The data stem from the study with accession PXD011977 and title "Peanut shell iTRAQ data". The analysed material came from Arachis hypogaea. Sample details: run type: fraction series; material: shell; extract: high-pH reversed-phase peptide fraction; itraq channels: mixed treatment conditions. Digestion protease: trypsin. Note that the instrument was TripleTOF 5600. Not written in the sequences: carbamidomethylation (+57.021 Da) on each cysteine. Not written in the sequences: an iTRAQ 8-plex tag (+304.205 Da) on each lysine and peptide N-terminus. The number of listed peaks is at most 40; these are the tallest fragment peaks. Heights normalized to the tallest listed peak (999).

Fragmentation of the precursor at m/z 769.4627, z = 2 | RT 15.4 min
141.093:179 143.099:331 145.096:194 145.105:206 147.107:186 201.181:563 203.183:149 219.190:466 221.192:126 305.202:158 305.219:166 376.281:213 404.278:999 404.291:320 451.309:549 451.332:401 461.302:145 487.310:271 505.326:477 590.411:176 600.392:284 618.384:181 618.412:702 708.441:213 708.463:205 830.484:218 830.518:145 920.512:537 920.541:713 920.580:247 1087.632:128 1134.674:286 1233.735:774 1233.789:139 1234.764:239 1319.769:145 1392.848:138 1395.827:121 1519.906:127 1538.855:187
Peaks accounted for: 376.281 [a1], 404.278 [b1], 487.310 [b2-H2O], 505.326 [b2], 590.411 [a3], 600.392 [b3-H2O], 618.412 [b3], 708.463 [y4], 830.484 [b5], 920.541 [y6], 1087.632 [b8], 1134.674 [y8]
Best candidate: VTLPDGTVK (98%)
Elemental formula: C55[13C]14H120N16[15N]2O20
Intensity explained: 39%
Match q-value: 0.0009
Observed mass: 1536.911 Da